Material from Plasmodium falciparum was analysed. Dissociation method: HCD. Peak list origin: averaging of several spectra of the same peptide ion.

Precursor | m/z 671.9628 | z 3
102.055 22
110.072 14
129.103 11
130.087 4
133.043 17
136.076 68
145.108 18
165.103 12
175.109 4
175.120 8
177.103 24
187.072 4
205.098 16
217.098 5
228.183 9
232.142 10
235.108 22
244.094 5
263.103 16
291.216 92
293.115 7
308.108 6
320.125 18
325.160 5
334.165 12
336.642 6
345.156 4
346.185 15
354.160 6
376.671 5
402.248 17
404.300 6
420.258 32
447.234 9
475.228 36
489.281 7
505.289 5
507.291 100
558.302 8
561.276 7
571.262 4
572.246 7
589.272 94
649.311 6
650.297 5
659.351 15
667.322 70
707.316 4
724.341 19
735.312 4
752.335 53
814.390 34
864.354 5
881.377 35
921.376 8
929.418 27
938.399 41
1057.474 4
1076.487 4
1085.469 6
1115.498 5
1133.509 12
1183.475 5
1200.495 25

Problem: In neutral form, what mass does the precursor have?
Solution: Using (m/z − 1.00728) × 3, the mass is 2012.867 Da.

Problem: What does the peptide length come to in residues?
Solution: Length: 14 residues.

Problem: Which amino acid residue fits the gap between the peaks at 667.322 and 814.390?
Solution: Spacing 147.068 -> phenylalanine (F), residue mass 147.068.

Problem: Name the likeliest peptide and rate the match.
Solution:
1. [iTRAQ4plex]-SNENYEGFDFC[Carbamidomethyl]SEK[iTRAQ4plex] (near certain)

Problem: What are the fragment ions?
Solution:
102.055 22 imm. E
110.072 14 unknown
129.103 11 unknown
130.087 4 unknown
133.043 17 imm. C(cam)
136.076 68 imm. Y
145.108 18 intact tag
165.103 12 unknown
175.109 4 unknown
175.120 8 unknown
177.103 24 internal GF-CO
187.072 4 internal EG
205.098 16 internal GF
217.098 5 unknown
228.183 9 unknown
232.142 10 b1
235.108 22 internal FD-CO
244.094 5 internal NE
263.103 16 internal FD
291.216 92 y1
293.115 7 internal YE
308.108 6 internal FC[Carbamidomethyl]
320.125 18 internal GFD
325.160 5 y4-H2O++
334.165 12 y4++
336.642 6 unknown
345.156 4 unknown
346.185 15 b2
354.160 6 unknown
376.671 5 unknown
402.248 17 y2-H2O
404.300 6 unknown
420.258 32 y2
447.234 9 a3
475.228 36 b3
489.281 7 y3-H2O
505.289 5 unknown
507.291 100 y3
558.302 8 unknown
561.276 7 a4
571.262 4 b4-H2O
572.246 7 b4-NH3
589.272 94 b4
649.311 6 y4-H2O
650.297 5 y4-NH3
659.351 15 unknown
667.322 70 y4
707.316 4 unknown
724.341 19 a5
735.312 4 b5-NH3
752.335 53 b5
814.390 34 y5
864.354 5 b6-NH3
881.377 35 b6
921.376 8 b7-NH3
929.418 27 y6
938.399 41 b7
1057.474 4 a8
1076.487 4 y7
1085.469 6 b8
1115.498 5 y8-H2O
1133.509 12 y8
1183.475 5 b9-NH3
1200.495 25 b9

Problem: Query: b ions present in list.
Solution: b1, b2, b3, b4, b5, b6, b7, b8 and b9.

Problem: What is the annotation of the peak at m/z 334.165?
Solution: The peak at m/z 334.165 is y4++: the last 4 residues (CSEK), charge 2+.